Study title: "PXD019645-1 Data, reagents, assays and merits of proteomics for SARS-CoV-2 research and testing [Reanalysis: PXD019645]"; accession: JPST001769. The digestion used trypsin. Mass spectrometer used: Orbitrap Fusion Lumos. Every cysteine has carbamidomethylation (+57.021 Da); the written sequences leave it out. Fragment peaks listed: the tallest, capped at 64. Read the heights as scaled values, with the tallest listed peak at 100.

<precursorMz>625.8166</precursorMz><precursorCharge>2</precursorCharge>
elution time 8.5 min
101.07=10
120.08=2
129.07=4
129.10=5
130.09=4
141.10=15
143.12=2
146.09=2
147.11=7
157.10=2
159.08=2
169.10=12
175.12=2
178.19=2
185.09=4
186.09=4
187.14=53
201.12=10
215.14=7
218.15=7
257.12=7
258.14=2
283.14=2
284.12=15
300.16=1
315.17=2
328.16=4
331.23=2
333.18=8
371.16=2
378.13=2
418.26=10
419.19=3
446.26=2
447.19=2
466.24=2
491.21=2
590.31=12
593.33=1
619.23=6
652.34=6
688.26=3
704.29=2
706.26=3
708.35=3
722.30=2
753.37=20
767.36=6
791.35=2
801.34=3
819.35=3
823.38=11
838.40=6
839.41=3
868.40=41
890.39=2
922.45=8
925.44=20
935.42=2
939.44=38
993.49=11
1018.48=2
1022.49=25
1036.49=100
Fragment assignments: 147.11 = y1; 218.15 = y2; 331.23 = y3; 418.26 = y4; 590.31 = y6; 753.37 = y7; 868.40 = y8; 939.44 = y9; 1036.49 = y10; 215.14 = b2; 129.10 = y1-H2O; 130.09 = y1-NH3; 201.12 = y2-NH3; 1018.48 = y10-H2O; 187.14 = a2; 141.10 = internal PA-CO; 169.10 = internal PA; 284.12 = internal PAD; 447.19 = internal PADY; 619.23 = internal PADYGD
Best candidate: TLPADYGDSLAK (confidence 99%)
Modified residues: none
Formula: C55H87N13O20
Calculated monoisotopic mass: 1249.6190 Da
Backbone bonds with an ion: 9 of 11
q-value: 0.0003